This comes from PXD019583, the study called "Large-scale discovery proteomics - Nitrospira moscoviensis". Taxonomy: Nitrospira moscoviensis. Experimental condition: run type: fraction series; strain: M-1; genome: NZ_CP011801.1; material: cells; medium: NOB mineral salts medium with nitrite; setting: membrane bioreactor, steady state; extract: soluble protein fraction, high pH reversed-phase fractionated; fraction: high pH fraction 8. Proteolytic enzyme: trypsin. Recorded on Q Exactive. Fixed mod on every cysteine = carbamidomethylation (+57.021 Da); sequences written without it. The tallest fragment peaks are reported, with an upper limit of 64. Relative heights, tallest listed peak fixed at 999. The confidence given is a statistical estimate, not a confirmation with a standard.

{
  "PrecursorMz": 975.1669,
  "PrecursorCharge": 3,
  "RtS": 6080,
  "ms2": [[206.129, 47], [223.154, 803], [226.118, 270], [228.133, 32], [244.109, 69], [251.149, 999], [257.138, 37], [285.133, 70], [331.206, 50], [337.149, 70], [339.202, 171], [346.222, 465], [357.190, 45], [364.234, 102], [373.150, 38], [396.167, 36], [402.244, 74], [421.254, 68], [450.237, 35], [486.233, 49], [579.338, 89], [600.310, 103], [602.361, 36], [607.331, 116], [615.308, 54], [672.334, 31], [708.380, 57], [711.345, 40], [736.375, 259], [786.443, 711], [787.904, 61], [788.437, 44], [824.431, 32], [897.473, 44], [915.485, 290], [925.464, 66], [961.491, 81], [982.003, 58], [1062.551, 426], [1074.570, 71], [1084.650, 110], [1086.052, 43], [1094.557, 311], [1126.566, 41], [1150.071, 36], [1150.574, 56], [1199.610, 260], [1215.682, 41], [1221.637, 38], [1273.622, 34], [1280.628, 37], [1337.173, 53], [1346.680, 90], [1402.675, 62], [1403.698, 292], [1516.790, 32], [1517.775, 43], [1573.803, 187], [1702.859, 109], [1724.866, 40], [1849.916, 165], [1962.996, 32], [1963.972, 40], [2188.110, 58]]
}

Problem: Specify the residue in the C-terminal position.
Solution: R = arginine.

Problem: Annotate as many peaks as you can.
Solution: y3 +GVR = 331.206; y4 +A = 402.244; y6 +SI = 602.361; y8 +PS = 786.443; y9 +E = 915.485; y10 +F = 1062.551; y11 +H = 1199.610; y11++ = 600.310; y12 +F = 1346.680; y13 +G = 1403.698; y14 +L = 1516.790; y15 +G = 1573.803; y16 +E = 1702.859; y17 +F = 1849.916; y17++ = 925.464; y18 +I = 1962.996; y18++ = 982.003; y20 +PQ = 2188.110; y20++ = 1094.557; y23++ +GWE = 1280.628; y24++ +L = 1337.173; b2 +HL = 251.149; b3 +L = 364.234; b4 +G = 421.254; b5 +W = 607.331; b6 +E = 736.375; b8 +PQ = 961.491; b9 +I = 1074.570; b10 +F = 1221.637; b15 = 1724.866; y9-H2O = 897.473; y20-NH3++ = 1086.052; y21-H2O++ = 1150.071; y21-NH3++ = 1150.574; b3-H2O = 346.222; a2 = 223.154; a5 = 579.338; a6 = 708.380; internal-PQ = 226.118; internal-GLG = 228.133; internal-FH-CO = 257.138; internal-FH = 285.133; internal-PQI = 339.202; internal-LGW = 357.190; internal-GWE = 373.150; internal-LGWE = 486.233; internal-PQIFE = 615.308; internal-PQIFEG = 672.334

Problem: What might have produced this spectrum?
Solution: HLLGWEPQIFEGLGFHFEPSSIAGVR
Estimated confidence: secure

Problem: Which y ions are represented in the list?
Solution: y3, y4, y6, y8, y9, y10, y11, y12, y13, y14, y15, y16, y17, y18, y20, y23 and y24.